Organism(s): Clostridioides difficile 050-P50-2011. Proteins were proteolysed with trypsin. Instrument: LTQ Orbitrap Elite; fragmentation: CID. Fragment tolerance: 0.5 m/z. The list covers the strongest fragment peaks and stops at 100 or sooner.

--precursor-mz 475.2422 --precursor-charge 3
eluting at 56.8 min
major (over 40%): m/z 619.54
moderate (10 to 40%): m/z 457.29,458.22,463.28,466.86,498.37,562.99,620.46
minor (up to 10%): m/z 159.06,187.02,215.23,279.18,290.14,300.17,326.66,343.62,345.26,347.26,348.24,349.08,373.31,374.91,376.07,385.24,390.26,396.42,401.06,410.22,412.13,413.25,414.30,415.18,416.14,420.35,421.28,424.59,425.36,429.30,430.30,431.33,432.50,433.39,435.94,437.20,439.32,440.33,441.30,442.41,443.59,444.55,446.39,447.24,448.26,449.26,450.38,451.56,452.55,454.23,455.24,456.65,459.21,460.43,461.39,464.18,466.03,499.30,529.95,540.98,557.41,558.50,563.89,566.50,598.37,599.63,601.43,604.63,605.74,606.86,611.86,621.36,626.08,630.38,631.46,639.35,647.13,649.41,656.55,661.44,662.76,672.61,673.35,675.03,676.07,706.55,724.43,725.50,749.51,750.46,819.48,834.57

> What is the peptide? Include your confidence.
GELEFVPDKFDK
Certainty: 98%

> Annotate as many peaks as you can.
y10(2+) 619.54, y9(2+) 562.99, y8(2+) 498.37, y10(3+) 413.25, b2 187.02, b3 300.17, b4 429.30, a2 159.06

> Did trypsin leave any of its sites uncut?
Missed cleavages: 1; C-terminal to K9.